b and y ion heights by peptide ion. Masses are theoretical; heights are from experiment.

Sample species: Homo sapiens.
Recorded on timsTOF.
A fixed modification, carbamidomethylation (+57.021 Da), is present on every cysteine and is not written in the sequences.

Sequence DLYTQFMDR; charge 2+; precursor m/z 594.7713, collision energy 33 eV
175.119 / 824 (y1)
290.146 / 483 (y2)
421.186 / 989 (y3)
568.255 / 725 (y4)
696.313 / 736 (y5)
797.361 / 1000 (y6)
960.424 / 428 (y7)

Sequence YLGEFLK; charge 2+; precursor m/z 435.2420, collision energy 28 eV
277.155 / 429 (b2)
334.176 / 218 (b3)
407.265 / 135 (y3)
463.219 / 340 (b4)
536.308 / 1000 (y4)
593.329 / 622 (y5)

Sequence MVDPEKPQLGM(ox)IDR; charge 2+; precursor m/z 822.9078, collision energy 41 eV
346.143 / 957 (b3)
572.238 / 591 (b5)
607.287 / 807 (y5)
700.333 / 1000 (b6)
848.429 / 613 (y7)
925.445 / 462 (b8)
945.482 / 559 (y8)
1073.577 / 365 (y9)
1095.550 / 581 (b10)
1202.620 / 97 (y10)
1242.586 / 538 (b11)
1299.673 / 807 (y11)
1414.699 / 204 (y12)

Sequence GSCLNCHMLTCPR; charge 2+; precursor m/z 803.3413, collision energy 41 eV
272.172 / 449 (y2)
305.091 / 602 (b3)
432.202 / 173 (y3)
532.218 / 357 (b5)
533.250 / 1000 (y4)
646.334 / 479 (y5)
692.249 / 337 (b6)
777.375 / 515 (y6)
829.308 / 214 (b7)
914.434 / 296 (y7)
960.348 / 337 (b8)
1073.432 / 51 (b9)
1074.464 / 311 (y8)
1188.507 / 403 (y9)
1301.591 / 128 (y10)

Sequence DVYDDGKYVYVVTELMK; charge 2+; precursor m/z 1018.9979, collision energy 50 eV
378.166 / 623 (b3)
391.237 / 1000 (y3)
621.328 / 318 (y5)
720.396 / 689 (y6)
819.464 / 278 (y7)
956.400 / 629 (b8)
982.528 / 265 (y8)
1055.468 / 324 (b9)
1081.596 / 338 (y9)

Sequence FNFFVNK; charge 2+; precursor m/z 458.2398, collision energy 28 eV
261.156 / 362 (y2)
262.119 / 331 (b2)
360.224 / 929 (y3)
409.187 / 1000 (b3)
507.293 / 874 (y4)
654.361 / 567 (y5)
768.404 / 622 (y6)

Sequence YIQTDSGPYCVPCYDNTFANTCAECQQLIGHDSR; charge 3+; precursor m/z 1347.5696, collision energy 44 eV
262.151 / 1000 (y2)
571.258 / 561 (y5)
765.341 / 286 (b7)
925.485 / 663 (y8)
930.410 / 653 (y16²⁺)
1025.457 / 735 (b9)
1054.468 / 316 (y18²⁺)
1185.488 / 235 (b10)
1250.534 / 673 (y21²⁺)
1379.076 / 694 (y23²⁺)